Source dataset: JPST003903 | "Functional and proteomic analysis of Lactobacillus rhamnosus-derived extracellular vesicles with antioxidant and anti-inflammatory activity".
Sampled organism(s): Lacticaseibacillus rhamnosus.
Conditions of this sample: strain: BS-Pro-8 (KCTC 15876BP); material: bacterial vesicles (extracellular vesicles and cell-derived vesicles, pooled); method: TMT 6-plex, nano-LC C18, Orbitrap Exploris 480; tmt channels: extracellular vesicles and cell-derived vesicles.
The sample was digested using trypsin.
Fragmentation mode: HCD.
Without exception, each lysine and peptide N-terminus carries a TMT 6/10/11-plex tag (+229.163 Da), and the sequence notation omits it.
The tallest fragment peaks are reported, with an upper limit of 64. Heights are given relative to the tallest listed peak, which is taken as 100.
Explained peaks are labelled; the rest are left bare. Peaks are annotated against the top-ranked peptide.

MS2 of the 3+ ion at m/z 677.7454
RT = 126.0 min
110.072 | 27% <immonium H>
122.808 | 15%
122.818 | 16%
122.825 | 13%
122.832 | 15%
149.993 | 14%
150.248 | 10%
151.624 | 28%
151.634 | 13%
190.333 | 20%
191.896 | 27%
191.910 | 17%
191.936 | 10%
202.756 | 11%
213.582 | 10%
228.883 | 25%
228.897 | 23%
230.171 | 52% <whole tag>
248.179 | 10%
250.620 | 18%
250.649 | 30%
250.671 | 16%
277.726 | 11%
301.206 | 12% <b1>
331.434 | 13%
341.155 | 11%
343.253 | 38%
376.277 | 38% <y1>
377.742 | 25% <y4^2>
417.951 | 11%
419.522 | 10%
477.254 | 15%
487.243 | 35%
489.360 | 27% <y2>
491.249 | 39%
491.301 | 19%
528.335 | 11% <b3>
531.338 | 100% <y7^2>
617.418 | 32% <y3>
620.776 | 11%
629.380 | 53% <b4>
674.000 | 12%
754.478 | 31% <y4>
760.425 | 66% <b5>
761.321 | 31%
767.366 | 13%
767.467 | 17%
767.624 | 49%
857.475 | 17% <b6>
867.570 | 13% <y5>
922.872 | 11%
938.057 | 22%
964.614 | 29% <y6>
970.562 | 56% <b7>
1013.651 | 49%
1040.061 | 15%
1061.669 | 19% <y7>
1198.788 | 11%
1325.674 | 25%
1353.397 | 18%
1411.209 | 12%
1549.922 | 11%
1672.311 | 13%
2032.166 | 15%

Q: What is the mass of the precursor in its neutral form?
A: In daltons, 2030.214, from (m/z − 1.00728) × 3.

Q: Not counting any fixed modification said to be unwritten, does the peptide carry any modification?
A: No, nothing to report.

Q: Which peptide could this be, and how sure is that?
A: ALNTMPLPPLHQLK
Estimated probability: 99%

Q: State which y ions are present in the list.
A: y1, y2, y3, y4, y5, y6 and y7.